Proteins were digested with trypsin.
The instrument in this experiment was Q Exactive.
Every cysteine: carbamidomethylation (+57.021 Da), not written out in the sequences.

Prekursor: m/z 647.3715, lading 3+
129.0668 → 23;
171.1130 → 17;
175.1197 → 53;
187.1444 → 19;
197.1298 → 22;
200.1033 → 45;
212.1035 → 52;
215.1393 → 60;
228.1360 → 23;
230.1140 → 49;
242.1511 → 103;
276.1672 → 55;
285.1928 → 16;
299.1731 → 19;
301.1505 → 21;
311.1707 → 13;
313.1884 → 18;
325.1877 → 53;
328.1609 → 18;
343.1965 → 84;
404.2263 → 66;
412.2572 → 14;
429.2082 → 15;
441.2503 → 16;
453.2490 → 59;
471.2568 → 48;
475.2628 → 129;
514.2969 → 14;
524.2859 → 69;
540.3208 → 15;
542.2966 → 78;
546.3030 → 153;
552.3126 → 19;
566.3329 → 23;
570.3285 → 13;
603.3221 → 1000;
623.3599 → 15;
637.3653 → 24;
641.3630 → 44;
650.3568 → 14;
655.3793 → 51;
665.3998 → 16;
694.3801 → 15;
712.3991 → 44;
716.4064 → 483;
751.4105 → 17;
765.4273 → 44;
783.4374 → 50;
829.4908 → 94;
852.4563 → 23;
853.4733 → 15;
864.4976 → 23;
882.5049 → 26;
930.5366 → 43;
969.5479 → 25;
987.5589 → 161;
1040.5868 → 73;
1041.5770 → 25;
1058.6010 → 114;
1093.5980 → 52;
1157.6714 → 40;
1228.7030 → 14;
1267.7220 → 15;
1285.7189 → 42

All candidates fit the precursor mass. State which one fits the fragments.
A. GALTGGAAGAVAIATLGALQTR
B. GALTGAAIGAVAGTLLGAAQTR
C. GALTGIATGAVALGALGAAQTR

Selected: B, GALTGAAIGAVAGTLLGAAQTR.

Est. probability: 99%
Fragment matches: 129.0668 is b2; 171.1130 is internal IG; 175.1197 is y1; 187.1444 is internal LT-CO; 197.1298 is internal LT-H2O; 200.1033 is internal AQ; 212.1035 is internal QT-H2O; 215.1393 is internal LT; 228.1360 is internal GAV; 230.1140 is internal QT; 242.1511 is b3; 276.1672 is y2; 299.1731 is internal GAVA; 301.1505 is internal AQT; 313.1884 is internal GAAI; 325.1877 is b4-H2O; 328.1609 is internal GAAQ; 343.1965 is b4; 404.2263 is y3; 453.2490 is b6-H2O; 471.2568 is b6; 475.2628 is y4; 514.2969 is a7; 524.2859 is b7-H2O; 542.2966 is b7; 546.3030 is y5; 570.3285 is y12-H2O^2; 603.3221 is y6; 637.3653 is b8-H2O; 641.3630 is prec-H2O^3; 655.3793 is b8; 712.3991 is b9; 716.4064 is y7; 765.4273 is b10-H2O; 783.4374 is b10; 829.4908 is y8; 864.4976 is b11-H2O; 882.5049 is b11; 930.5366 is y9; 969.5479 is y10-H2O; 987.5589 is y10; 1040.5868 is y11-H2O; 1041.5770 is y11-NH3; 1058.6010 is y11; 1093.5980 is b14-H2O; 1157.6714 is y12; 1228.7030 is y13; 1267.7220 is y14-H2O; 1285.7189 is y14